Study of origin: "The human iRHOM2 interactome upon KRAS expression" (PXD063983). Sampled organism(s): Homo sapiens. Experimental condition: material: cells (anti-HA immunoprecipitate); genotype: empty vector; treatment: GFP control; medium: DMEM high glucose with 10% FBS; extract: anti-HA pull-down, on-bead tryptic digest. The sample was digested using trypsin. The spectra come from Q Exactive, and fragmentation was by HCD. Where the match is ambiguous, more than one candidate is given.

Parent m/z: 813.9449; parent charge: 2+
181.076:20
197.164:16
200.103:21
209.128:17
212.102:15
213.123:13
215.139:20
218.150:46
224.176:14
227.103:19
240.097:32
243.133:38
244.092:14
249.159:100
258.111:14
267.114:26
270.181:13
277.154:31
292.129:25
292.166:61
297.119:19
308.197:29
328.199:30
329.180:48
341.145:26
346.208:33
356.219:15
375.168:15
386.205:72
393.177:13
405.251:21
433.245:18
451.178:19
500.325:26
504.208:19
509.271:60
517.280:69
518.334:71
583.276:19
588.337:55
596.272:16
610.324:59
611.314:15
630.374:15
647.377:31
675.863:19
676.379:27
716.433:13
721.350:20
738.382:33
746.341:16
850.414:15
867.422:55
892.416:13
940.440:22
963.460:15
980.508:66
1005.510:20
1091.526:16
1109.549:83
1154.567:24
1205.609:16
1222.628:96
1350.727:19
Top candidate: LYKLELEQTYQAK - secure, 99%
Mods: none; Molecular formula: C75H119N17O23; Calculated mass: 1625.8665 Da; Mass error: +5.4 ppm; Intensity explained: 61%; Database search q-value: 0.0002; Measured neutral mass: 1625.875 Da
Matched peaks: 200.103 = int(QA) | 215.139 = int(LE-CO) | 218.150 = y2 | 243.133 = int(LE) | 249.159 = a2 | 277.154 = b2 | 292.129 = int(YQ) | 292.166 = int(YK) | 328.199 = y3-H2O | 329.180 = y3-NH3 | 346.208 = y3 | 356.219 = int(LEL) | 375.168 = int(QTY-H2O) | 393.177 = int(QTY) | 405.251 = b3 | 500.325 = b4-H2O | 509.271 = y4 | 518.334 = b4 | 610.324 = y5 | 647.377 = b5 | 675.863 = y11 2+ | 721.350 = y6-NH3 | 738.382 = y6 | 867.422 = y7 | 980.508 = y8 | 1091.526 = y9-H2O | 1109.549 = y9 | 1205.609 = y10-NH3 | 1222.628 = y10 | 1350.727 = y11